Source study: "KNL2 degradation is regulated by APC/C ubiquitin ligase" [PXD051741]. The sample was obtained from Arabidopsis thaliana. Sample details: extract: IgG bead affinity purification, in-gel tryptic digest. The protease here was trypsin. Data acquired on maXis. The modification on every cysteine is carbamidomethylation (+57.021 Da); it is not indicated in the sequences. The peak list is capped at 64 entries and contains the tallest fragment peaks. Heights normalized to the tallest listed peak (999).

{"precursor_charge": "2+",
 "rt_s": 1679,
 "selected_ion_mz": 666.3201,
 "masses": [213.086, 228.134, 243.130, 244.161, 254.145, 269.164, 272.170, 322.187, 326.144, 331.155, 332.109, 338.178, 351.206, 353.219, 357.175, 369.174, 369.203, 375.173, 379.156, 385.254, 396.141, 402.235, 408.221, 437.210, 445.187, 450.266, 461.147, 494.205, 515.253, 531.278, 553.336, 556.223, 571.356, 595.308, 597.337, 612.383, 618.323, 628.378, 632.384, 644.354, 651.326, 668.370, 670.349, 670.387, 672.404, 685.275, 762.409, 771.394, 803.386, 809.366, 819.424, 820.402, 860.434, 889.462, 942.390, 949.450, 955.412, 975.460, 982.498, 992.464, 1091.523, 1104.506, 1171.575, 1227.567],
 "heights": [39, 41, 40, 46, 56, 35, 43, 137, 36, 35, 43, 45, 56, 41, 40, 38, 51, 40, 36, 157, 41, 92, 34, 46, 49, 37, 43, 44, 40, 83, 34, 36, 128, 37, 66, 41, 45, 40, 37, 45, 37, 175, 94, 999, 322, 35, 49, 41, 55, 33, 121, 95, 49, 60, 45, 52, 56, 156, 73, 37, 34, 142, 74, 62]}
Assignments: [(244.161, "y2"), (402.235, "y4"), (531.278, "y5"), (644.354, "y6"), (860.434, "y8"), (975.460, "y9"), (1104.506, "y10"), (228.134, "b2"), (357.175, "b3")]
ID: NIEDSEIESAPK
Conf.: 90%
Mods: none | Intensity explained: 14% | Bond coverage: 7 of 11 | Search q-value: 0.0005 | Precursor neutral mass: 1330.626 Da | Stretches of unproven order: N1-I2, S5-E6, S9-A10, P11-K12